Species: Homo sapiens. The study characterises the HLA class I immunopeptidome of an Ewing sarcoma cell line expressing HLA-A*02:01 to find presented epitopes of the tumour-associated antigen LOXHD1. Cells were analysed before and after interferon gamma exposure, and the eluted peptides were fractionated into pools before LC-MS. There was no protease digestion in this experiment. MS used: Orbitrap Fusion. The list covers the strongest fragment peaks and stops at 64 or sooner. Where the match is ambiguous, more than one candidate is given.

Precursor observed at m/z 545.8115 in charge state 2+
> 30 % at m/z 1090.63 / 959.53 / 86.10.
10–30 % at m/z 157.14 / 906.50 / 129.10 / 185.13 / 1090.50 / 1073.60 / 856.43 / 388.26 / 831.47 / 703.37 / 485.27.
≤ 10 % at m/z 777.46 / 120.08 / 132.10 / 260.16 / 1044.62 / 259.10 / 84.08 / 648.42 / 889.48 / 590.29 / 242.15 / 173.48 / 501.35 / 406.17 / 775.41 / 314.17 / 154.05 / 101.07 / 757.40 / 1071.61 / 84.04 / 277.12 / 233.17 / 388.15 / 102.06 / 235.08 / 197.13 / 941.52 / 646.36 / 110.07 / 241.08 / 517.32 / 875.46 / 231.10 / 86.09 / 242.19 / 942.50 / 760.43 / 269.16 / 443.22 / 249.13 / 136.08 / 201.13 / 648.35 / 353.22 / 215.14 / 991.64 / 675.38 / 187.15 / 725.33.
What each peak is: 132.10: y1, 260.16: y2, 388.26: y3, 501.35: y4, 648.42: y5, 777.46: y6, 906.50: y7, 185.13: b2, 314.17: b3, 443.22: b4, 590.29: b5, 703.37: b6, 831.47: b7, 959.53: b8, 242.15: y2-H2O, 760.43: y6-NH3, 889.48: y7-NH3, 941.52: b8-H2O, 942.50: b8-NH3, 157.14: a2, 675.38: a6, 1090.63: p, 231.10: internal EE-CO, 241.08: internal EE-H2O, 242.19: internal LK, 249.13: internal EF-CO, 259.10: internal EE, 277.12: internal EF, 388.15: internal EEF-H2O, 406.17: internal EEF, 517.32: internal FLKQ, 84.04: imm E-H2O, 84.08: imm K-NH3, 86.10: imm L/I, 101.07: imm Q, 102.06: imm E, 120.08: imm F
Sequence: ALEEFLKQI
ID confidence: 0.99
Other candidates: none
Modified residues: none
Molecular formula: C51H83N11O15
Precursor mass error: +1.3 ppm
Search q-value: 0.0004
Species: Homo sapiens
Measured neutral mass: 1089.608 Da
Order taken from the database: A1-L2